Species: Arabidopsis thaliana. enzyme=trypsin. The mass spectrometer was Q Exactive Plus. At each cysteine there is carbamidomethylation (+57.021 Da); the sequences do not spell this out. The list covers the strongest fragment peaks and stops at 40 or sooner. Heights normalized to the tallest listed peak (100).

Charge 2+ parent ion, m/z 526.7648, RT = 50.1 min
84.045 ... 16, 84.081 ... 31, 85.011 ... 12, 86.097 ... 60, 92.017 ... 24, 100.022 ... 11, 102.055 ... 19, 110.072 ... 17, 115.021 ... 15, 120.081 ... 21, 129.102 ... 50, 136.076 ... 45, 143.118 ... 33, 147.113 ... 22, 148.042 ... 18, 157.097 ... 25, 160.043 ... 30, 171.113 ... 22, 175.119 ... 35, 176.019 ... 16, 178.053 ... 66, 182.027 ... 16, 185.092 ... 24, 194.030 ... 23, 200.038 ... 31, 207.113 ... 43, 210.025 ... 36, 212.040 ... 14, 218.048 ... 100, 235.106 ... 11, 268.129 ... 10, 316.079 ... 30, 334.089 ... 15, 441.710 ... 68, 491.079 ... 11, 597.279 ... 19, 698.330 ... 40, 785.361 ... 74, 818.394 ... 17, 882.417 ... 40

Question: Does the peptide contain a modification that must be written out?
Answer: No reportable modification.

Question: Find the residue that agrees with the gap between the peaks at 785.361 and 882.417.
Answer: The peaks are 97.056 apart, matching proline (P) with residue mass 97.053.

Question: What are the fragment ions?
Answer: 136.076 Imm-Y; 143.118 a2; 171.113 b2; 175.119 y1; 441.710 y7 2+; 597.279 y4; 698.330 y5; 785.361 y6; 882.417 y7

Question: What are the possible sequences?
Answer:
- VAPSTYCVR: confident, 99%

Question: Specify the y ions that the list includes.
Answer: y1, y4, y5, y6 and y7.

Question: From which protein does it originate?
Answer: Homeobox-DDT domain protein RLT2 (RLT2, Q9FFH1), residues 755 to 763; number of other genes with the same peptide: 4.

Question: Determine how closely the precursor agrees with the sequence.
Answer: From the calculated m/z, 526.7633, an error of +2.8 ppm follows.